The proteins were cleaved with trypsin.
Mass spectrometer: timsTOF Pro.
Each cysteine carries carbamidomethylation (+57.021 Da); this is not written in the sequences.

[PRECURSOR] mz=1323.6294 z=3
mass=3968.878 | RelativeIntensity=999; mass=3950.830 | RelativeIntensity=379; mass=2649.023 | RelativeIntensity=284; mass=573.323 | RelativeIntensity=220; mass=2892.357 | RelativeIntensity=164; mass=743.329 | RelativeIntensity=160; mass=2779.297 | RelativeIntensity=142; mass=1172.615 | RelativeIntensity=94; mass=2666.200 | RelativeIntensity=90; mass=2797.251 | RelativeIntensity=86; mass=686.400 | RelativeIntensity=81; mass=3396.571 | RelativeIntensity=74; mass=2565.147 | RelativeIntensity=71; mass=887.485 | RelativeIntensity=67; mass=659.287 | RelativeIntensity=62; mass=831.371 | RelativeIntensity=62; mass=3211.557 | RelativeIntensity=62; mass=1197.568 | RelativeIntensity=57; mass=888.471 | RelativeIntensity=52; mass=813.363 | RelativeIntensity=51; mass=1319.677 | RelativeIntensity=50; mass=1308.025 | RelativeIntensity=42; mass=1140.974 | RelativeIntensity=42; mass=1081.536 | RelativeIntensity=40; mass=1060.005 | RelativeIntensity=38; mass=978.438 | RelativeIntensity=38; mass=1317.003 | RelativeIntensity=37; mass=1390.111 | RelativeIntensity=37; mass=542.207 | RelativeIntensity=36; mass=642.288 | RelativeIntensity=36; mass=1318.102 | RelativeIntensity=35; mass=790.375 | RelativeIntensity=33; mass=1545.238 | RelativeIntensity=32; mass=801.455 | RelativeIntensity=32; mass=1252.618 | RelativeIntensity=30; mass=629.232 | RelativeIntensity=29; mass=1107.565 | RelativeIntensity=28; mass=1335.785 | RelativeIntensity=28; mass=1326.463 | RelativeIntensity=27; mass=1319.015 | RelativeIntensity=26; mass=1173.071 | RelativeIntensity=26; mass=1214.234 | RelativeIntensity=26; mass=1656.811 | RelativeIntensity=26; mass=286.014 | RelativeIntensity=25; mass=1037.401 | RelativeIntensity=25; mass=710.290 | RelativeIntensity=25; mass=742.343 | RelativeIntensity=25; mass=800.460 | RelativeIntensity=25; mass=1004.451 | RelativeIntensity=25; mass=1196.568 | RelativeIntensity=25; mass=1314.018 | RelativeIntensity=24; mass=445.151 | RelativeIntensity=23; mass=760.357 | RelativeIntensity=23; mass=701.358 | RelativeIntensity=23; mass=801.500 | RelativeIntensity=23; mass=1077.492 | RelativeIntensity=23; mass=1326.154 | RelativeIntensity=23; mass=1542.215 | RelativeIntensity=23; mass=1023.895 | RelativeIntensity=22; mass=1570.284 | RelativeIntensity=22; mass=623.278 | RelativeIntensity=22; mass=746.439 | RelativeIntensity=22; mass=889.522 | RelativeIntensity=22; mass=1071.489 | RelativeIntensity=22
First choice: DVDDTLTAFVLITM(+15.99)QEAHTICENYDGISNLPESIK
Certainty: 90%
PTMs: oxidation on M14; Mass error: -1.1 ppm; Explained intensity: 53%; Bonds covered: 13 of 34; Observed mass: 3967.866 Da
Annotation:
445.151 → b4
573.323 → y5
659.287 → b6
686.400 → y6
800.460 → y7
813.363 → b8-H2O
831.371 → b8
887.485 → y8
978.438 → b9
1077.492 → b10
1172.615 → y11
1390.111 → b24-H2O²⁺
2565.147 → y22
2666.200 → y23
2779.297 → y24
2797.251 → b24
2892.357 → y25
3396.571 → b30
3968.878 → precursor